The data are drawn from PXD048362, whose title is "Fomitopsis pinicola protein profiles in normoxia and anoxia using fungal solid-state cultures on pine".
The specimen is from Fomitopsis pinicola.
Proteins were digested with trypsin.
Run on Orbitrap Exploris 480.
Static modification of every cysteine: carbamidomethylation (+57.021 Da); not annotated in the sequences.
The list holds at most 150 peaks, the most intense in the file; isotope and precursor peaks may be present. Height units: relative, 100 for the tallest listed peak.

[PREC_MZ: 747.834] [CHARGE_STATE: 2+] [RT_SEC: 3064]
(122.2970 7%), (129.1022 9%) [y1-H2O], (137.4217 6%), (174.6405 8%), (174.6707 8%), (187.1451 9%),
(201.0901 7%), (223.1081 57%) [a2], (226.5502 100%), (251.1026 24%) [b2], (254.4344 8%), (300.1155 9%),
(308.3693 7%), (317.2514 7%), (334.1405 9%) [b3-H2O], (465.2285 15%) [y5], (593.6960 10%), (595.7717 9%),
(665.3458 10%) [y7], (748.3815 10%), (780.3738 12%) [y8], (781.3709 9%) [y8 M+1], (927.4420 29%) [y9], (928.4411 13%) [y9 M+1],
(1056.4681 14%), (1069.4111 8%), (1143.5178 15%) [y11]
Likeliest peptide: SYTSEFDSLSGSSK, 99%
Formula: C63H95N15O27
Explained intensity: 47%
Backbone bonds with an ion: 6 of 13
Protein match: Translation elongation factor EF1B beta/delta subunit guanine nucleotide exchange domain-containing protein (FOMPIDRAFT_1024476, S8E160)
Neutral mass: 1493.653 Da